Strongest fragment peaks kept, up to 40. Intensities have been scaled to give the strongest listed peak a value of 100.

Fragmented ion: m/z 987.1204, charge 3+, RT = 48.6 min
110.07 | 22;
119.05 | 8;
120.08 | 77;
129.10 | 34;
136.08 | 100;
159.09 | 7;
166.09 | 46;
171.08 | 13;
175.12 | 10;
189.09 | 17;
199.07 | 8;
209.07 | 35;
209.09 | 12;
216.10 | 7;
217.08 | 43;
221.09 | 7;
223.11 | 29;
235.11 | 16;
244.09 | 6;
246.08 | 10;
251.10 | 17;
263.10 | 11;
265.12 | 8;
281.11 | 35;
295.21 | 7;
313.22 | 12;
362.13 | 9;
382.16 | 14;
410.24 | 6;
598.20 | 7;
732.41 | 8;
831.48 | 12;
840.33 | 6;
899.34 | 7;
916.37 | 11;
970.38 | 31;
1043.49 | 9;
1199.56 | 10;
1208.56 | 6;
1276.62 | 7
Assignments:
136.08 → Imm-Y
120.08 → Imm-F
166.09 → y1
217.08 → ES internal
281.11 → y2
223.11 → SY-CO internal
110.07 → Imm-H
189.09 → ES-CO internal
251.10 → SY internal
382.16 → y3
313.22 → b3
831.48 → b8
263.10 → y2-H2O
1199.56 → b23-NH3^2+
1043.49 → b20^2+
732.41 → b7
199.07 → ES-H2O internal
265.12 → YT internal
295.21 → b3-H2O
216.10 → NT internal
1276.62 → b12
244.09 → NE internal
410.24 → b4-NH3
Match: KAINTGFVNEDSLVGC[Carbamidomethyl]HAGDLESYTDF
Confidence in the match: 0.90
Elemental formula: C128H191N33O46S
Share of listed intensity explained: 69%
Measured neutral mass: 2958.339 Da
Peptide ends: one end was not made by the enzyme
Residues whose order the peaks leave open: K1-I3, N4-F7, N9-S12, L13-D20, L21-Y24

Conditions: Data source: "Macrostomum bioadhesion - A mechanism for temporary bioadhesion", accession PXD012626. Species of origin: Macrostomum lignano. Sample details: strain: DV1. The protease used was trypsin. Note that the data were acquired on Q Exactive with HCD fragmentation.